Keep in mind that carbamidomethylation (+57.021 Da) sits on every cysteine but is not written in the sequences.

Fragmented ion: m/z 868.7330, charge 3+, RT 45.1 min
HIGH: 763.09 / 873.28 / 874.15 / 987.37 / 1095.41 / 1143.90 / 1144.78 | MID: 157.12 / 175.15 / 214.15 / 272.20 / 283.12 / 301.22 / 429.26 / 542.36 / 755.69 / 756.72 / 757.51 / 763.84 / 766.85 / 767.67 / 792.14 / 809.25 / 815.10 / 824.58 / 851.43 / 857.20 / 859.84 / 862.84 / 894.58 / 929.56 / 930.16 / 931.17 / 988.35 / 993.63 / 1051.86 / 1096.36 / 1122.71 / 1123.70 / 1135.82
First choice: SGSSPSEDLPDATTHEVHEEINPR
Reliability: 99%
PTMs: none
Mass error: +1.4 ppm
Intensity explained: 64%
Backbone bonds with an ion: 14 of 23
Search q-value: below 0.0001
Organism: Toxoplasma gondii
Measured neutral mass: 2603.177 Da
Order not fixed by the main ion series: S1-S3, D8-L9, A12-H15, E19-N22
Assignments: y1-18 at 157.12, y1 at 175.15, b3-18 at 214.15, y2 at 272.20, b4-18 at 301.22, y6 at 757.51, y20(3+) at 763.09, y13(2+) at 766.85, y21(3+) at 792.14, y14(2+) at 824.58, parent-18(3+) at 862.84, y15(2+) at 873.28, y7 at 894.58, y16(2+) or a10 at 929.56, y17(2+) at 987.37, y8 at 993.63, y18(2+) at 1051.86, y19(2+) at 1095.41, y9 at 1122.71, y20(2+) at 1143.90

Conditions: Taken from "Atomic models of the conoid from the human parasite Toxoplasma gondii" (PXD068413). The specimen is from Toxoplasma gondii. The protease used was trypsin. Mass spectrometer: Orbitrap Eclipse. Expect fragment mass errors of up to 0.5 m/z.